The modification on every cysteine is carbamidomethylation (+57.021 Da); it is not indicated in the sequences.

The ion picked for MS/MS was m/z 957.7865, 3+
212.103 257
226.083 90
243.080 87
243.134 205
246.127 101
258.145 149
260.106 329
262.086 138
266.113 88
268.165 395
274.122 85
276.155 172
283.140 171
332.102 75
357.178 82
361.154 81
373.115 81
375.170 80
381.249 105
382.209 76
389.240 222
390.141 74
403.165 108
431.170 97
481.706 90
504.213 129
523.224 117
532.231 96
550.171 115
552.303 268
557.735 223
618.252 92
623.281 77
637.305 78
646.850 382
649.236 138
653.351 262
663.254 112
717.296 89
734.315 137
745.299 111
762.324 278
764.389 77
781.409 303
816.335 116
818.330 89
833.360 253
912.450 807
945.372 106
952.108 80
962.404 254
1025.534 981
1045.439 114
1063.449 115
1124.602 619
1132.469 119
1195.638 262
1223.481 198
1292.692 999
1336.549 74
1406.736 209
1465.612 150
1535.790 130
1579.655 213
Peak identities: 276.155 -> y2 +EK, 389.240 -> y3 +L, 552.303 -> y4 +Y, 653.351 -> y5 +T, 781.409 -> y6 +Q, 912.450 -> y7 +M, 1025.534 -> y8 +I, 1124.602 -> y9 +V, 1195.638 -> y10 +A, 1292.692 -> y11 +P, 646.850 -> y11(2+), 1406.736 -> y12 +N, 1535.790 -> y13 +E, 260.106 -> b2 +VC, 431.170 -> b4 +GN, 649.236 -> b5 +W[Dioxidation], 762.324 -> b6 +L, 833.360 -> b7 +A, 962.404 -> b8 +E, 1063.449 -> b9 +T, 1223.481 -> b10 +C, 1465.612 -> b12 +LE, 1579.655 -> b13 +N, 258.145 -> y2-H2O, 764.389 -> y6-NH3, 745.299 -> b6-NH3, 816.335 -> b7-NH3, 945.372 -> b8-NH3, 1045.439 -> b9-H2O, 952.108 -> precursor-NH3(3+), 212.103 -> int(NP), 243.134 -> int(LE), 246.127 -> int(CL-CO), 262.086 -> int(TC), 268.165 -> int(PAV), 274.122 -> int(CL), 283.140 -> int(NPA), 332.102 -> int(CGN), 357.178 -> int(LEN), 361.154 -> int(MQT), 375.170 -> int(TCL), 381.249 -> int(PAVI), 382.209 -> int(NPAV), 390.141 -> int(GNW[Dioxidation]), 403.165 -> int(CLE), 504.213 -> int(ETCL), 550.171 -> int(CGNW[Dioxidation])
Ranked matches:
1. VCGNW[Dioxidation]LAETCLENPAVIMQTYLEK | 0.90
Mods: dioxidation on W5
Formula: C124H195N31O41S3
Precursor mass error: +3.1 ppm
Cleavages seen: 20 of 23
From protein: Serine-protein kinase ATM (ATM, Q13315)
Protein's organism: Homo sapiens
Measured neutral mass: 2870.338 Da
Order not fixed by the main ion series: V1-C2, G3-N4, E23-K24

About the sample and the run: The biological source of the sample is Homo sapiens. MRN (Expi293F) with 80 bp dsDNA, ATP and ATM crosslinked with BS3, SDS-PAGE, in-gel trypsin digestion, C18 StageTips; EASY-nLC 1200 55 cm C18 column, Orbitrap Exploris 480 DDA top10, stepped HCD; xiSEARCH crosslink search. Sample conditions: material: purified recombinant MRN complex with ATM and DNA; strain: Expi293F (expression host); treatment: BS3 crosslinking with 80 bp dsDNA, ATP and ATM; extract: in-gel trypsin digest. Peptides were produced with trypsin as the protease. The data come from Orbitrap Exploris 480. Fragment peaks have been charge-reduced to 1+ wherever their charge could be determined.